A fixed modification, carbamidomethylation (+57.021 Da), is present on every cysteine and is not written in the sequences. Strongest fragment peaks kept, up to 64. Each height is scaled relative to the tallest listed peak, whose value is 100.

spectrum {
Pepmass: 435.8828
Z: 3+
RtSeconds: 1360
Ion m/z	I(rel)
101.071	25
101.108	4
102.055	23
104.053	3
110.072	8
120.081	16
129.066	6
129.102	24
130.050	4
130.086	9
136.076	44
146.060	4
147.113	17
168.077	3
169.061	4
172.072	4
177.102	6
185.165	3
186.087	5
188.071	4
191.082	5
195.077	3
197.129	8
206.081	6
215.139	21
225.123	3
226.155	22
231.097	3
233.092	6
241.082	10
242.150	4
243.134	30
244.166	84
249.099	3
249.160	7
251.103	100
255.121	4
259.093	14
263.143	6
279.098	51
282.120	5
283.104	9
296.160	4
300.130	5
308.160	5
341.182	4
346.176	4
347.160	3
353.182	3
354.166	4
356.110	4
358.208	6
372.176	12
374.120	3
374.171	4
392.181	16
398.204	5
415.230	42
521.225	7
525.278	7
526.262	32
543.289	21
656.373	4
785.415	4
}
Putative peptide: DYIEELQGNPK - 0.99
Mods: none | Formula: C57H88N14O21 | Theoretical neutral mass: 1304.6248 Da | Error: +1.3 ppm | Explained intensity: 81% | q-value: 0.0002 | Neutral mass: 1304.627 Da
Explained peaks: 147.11 is y1, 244.17 is y2, 358.21 is y3, 415.23 is y4, 543.29 is y5, 656.37 is y6, 785.42 is y7, 279.10 is b2, 392.18 is b3, 521.23 is b4, 129.10 is y1-H2O, 130.09 is y1-NH3, 226.16 is y2-H2O, 341.18 is y3-NH3, 398.20 is y4-NH3, 526.26 is y5-NH3, 374.17 is b3-H2O, 251.10 is a2, 172.07 is internal-GN, 186.09 is internal-QG, 215.14 is internal-IE-CO, 225.12 is internal-IE-H2O, 231.10 is internal-EE-CO, 241.08 is internal-EE-H2O, 242.15 is internal-LQ, 243.13 is internal-IE, 259.09 is internal-EE, 300.13 is internal-QGN, 354.17 is internal-IEE-H2O, 372.18 is internal-IEE, 101.07 is immonium Q, 101.11 is immonium K, 102.06 is immonium E, 136.08 is immonium Y

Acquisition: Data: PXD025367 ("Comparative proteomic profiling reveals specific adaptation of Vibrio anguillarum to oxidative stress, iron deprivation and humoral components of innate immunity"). The study examines how the fish pathogen Vibrio anguillarum adapts its proteome to conditions mimicking vibriosis: growth phase, oxidative stress, iron limitation and exposure to salmon serum (complement). Cell pellets and secretomes were profiled by label-free proteomics. The sample: organism: Vibrio anguillarum. Proteins were cut into peptides with trypsin. Acquisition: HCD on Q Exactive.